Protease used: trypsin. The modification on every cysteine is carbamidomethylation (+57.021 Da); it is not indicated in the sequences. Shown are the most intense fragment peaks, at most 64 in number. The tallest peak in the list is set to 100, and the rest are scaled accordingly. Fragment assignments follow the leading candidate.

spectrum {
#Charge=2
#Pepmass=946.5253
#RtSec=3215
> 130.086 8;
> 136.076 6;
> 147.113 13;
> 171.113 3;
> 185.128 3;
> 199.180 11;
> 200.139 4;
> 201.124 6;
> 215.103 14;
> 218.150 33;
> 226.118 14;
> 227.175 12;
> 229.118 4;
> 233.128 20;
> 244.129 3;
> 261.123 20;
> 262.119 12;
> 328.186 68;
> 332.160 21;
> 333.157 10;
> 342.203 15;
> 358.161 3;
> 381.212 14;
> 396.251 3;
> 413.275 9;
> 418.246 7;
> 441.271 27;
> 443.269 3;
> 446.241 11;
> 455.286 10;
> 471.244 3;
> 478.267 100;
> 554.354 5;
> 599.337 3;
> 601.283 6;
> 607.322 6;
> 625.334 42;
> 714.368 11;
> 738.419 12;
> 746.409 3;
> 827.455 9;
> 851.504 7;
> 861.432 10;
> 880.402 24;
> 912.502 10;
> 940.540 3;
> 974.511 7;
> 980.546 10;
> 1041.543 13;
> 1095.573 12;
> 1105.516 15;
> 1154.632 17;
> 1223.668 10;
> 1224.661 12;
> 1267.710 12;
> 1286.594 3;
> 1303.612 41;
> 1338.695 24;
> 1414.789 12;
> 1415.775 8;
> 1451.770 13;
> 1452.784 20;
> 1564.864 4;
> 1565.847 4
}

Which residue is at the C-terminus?
Lysine (K)

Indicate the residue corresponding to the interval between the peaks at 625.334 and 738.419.
The residue matching the gap of 113.085 is leucine or isoleucine (L/I), residue mass 113.084.

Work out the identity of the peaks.
- 147.113: y1 +K
- 218.150: y2 +A
- 381.212: y3 +Y
- 478.267: y4 +P
- 625.334: y5 +F
- 738.419: y6 +I
- 851.504: y7 +I
- 980.546: y8 +E
- 1095.573: y9 +D
- 1223.668: y10 +K
- 1338.695: y11 +D
- 1451.770: y12 +L
- 1564.864: y13 +L
- 215.103: b2 +VD
- 328.186: b3 +I
- 441.271: b4 +L
- 554.354: b5 +L
- 912.502: b8 +DKD
- 1041.543: b9 +E
- 1154.632: b10 +I
- 1267.710: b11 +I
- 1414.789: b12 +F
- 130.086: y1-NH3
- 200.139: y2-H2O
- 201.124: y2-NH3
- 413.275: a4
- 199.180: internal IL-CO
- 227.175: internal IL
- 229.118: internal DI
- 233.128: internal PY-CO
- 244.129: internal DK
- 261.123: internal PY
- 332.160: internal PYA
- 342.203: internal DIL
- 358.161: internal DEI
- 455.286: internal DILL
- 471.244: internal DEII
- 136.076: immonium Y
- 1224.661: y10 M+1
- 1415.775: b12 M+1
- 1452.784: y12 M+1
- 1565.847: y13 M+1

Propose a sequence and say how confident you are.
VDILLDKDEIIFPYAK (99%)

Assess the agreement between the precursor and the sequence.
The calculated value is m/z 946.5244, and the resulting error is +0.9 ppm.

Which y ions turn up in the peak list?
y1, y2, y3, y4, y5, y6, y7, y8, y9, y10, y11, y12 and y13.